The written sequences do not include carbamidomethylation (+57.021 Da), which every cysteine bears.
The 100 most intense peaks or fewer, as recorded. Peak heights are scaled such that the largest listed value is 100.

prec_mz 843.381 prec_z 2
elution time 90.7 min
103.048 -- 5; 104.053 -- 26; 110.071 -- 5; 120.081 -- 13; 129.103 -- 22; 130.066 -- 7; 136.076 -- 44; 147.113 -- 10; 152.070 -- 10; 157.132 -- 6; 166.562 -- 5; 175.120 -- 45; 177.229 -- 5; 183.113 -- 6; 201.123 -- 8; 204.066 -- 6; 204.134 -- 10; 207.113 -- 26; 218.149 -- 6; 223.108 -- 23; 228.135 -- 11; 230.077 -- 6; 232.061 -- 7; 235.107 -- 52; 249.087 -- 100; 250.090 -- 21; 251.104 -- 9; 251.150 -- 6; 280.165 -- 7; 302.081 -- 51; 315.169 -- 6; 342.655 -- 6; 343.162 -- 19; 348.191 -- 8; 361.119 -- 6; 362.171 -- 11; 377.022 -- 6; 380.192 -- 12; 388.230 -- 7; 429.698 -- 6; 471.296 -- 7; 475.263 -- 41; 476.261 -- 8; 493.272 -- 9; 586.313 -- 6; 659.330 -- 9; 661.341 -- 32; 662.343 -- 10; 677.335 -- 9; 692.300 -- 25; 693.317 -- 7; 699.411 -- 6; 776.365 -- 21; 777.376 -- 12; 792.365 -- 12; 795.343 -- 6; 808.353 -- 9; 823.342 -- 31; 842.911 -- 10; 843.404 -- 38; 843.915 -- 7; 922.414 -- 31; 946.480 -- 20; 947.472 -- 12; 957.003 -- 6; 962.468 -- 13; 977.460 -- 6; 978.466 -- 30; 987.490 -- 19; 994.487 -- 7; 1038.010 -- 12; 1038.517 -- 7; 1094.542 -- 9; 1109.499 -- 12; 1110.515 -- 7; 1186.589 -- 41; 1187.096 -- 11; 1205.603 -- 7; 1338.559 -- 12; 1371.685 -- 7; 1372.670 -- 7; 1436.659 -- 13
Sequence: AYLNDM(ox)GIDW(ox)SNVR
Conf.: 0.65
Runners-up: another sequence or form (prob. 0.35)
Neutral mass: 1684.747 Da
Explained peaks: 175.120 = y1, 388.230 = y3, 475.263 = y4, 677.335 = y5, 792.365 = y6, 962.468 = y8, 1109.499 = y9, 1338.559 = y11, 235.107 = b2, 348.191 = b3, 659.330 = y5-H2O, 207.113 = a2, 343.162 = int LND, 104.053 = immonium M, 136.076 = immonium Y

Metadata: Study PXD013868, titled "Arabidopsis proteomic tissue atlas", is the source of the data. Organism: Arabidopsis thaliana. Digestion enzyme: trypsin. The measurements used Q Exactive HF as the mass spectrometer and HCD for fragmentation.